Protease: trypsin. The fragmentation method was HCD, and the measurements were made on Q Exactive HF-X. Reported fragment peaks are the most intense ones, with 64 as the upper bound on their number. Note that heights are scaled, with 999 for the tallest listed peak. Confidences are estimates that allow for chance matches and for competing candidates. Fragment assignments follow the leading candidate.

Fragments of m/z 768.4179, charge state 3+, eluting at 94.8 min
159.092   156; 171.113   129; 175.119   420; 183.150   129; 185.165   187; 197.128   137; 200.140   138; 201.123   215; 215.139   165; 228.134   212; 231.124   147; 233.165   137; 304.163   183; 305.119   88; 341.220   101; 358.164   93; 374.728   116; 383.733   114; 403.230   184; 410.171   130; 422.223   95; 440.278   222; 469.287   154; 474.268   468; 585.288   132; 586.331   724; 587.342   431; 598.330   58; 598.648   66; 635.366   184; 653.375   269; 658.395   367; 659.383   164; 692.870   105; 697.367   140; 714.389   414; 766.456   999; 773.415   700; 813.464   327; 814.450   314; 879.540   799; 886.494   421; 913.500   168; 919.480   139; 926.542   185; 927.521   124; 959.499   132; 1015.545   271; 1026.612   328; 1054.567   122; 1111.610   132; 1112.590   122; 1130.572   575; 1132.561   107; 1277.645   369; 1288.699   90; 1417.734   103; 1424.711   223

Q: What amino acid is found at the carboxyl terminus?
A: That is arginine (R).

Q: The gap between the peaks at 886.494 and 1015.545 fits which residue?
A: Delta = 129.051; match: glutamate (E) (residue mass 129.043).

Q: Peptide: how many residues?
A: 21 residues long.

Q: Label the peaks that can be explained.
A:
171.11,internal AV
175.12,y1
201.12,internal SI
304.16,y2
358.16,internal DEL
374.73,b8-H2O^2+
383.73,b8^2+
403.23,y3
410.17,internal FFD
440.28,b9^2+
469.29,b5
474.27,y4
587.34,y5
635.37,b7-H2O
653.38,b7
658.40,y6
766.46,b8
773.42,y7
879.54,b9
886.49,y8
1015.55,y9
1026.61,b10
1130.57,y10
1277.65,y11
1288.70,b12
1417.73,b13
1424.71,y12

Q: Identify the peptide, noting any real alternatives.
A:
* ARAVAPSIIFFDELDALAVER 99%

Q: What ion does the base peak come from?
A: m/z 766.456 is due to b8, that is, the first 8 residues (ARAVAPSI), charge 1+.

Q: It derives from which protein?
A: ATPase family gene 2 protein homolog A (Afg2a, Q3UMC0), residues 716 to 736.